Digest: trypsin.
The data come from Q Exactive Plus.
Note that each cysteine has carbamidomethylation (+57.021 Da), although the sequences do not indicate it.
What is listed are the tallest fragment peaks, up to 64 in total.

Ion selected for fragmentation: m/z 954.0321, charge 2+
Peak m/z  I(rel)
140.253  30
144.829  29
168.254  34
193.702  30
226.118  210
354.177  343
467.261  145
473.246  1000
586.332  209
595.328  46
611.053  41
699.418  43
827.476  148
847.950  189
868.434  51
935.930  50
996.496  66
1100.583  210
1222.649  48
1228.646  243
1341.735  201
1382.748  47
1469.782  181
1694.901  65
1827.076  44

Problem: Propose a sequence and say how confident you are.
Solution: VLPQQLQCIQLLPNSR - high

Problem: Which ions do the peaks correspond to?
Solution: 226.118: internal PQ; 354.177: internal PQQ; 467.261: internal LPQQ; 473.246: y_4; 586.332: y_5; 699.418: y_6; 827.476: y_7; 847.950: y_14^2; 1100.583: y_9; 1228.646: y_10; 1341.735: y_11; 1469.782: y_12; 1694.901: y_14